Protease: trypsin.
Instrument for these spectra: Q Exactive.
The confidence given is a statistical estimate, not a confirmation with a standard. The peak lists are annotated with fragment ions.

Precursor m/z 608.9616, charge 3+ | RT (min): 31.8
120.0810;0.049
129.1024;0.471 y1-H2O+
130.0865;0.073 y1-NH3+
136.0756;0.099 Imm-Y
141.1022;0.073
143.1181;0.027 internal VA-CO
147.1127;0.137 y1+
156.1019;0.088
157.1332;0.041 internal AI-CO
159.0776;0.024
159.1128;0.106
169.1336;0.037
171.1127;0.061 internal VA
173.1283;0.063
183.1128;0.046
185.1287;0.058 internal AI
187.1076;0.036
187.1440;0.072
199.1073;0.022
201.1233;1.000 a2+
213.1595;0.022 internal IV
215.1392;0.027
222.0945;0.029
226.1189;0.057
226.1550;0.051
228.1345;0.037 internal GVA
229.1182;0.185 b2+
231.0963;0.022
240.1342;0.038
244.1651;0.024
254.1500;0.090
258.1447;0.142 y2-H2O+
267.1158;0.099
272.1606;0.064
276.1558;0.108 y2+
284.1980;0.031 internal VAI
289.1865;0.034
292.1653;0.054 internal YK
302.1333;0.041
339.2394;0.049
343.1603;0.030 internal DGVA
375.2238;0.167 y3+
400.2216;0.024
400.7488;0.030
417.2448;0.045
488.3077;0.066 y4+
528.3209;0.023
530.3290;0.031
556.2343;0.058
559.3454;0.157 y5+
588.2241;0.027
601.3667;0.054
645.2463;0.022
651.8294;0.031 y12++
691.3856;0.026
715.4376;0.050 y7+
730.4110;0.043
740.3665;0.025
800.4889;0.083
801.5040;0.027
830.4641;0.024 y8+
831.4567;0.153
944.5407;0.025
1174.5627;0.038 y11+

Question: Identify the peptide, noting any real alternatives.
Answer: DIMYKNDDDGVAIVEK
Posterior probability: 0.99